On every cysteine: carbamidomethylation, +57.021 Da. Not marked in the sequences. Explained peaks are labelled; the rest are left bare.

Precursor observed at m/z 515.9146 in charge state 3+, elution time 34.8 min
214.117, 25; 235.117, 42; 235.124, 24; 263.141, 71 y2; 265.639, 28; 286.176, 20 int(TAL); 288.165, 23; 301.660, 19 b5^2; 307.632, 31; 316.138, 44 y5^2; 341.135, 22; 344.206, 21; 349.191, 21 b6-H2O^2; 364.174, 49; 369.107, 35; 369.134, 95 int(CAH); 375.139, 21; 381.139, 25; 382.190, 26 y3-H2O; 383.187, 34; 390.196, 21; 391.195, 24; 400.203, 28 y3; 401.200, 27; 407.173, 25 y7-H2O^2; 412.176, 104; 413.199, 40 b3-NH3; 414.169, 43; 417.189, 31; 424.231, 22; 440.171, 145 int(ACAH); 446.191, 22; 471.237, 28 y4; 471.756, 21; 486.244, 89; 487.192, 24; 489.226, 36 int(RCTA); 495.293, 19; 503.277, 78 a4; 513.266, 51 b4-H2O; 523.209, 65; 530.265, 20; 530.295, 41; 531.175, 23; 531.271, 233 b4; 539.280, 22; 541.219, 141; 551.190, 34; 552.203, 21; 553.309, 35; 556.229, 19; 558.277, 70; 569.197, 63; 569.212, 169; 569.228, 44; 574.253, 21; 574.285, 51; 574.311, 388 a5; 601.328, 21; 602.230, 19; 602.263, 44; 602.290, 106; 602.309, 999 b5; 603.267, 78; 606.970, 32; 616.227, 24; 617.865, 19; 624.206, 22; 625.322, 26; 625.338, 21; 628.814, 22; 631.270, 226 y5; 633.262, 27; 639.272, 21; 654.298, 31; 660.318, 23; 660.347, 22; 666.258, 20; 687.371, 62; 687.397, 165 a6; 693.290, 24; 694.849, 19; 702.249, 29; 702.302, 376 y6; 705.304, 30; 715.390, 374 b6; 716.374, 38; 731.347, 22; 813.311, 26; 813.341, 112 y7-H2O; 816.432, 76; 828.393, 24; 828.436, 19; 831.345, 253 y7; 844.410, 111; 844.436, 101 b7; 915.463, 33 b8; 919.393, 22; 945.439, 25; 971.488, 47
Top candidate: LRCTALEACAHPF, probability 99%
Formula: C66H104N20O19S2
Calculated mass: 1544.7228 Da
Bond coverage: 8 of 12
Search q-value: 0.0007
Peptide ends: one end was not made by the enzyme

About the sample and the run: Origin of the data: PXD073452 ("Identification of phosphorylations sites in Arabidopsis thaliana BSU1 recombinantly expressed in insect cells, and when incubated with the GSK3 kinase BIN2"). Organism(s): Arabidopsis thaliana. Proteolysis: chymotrypsin.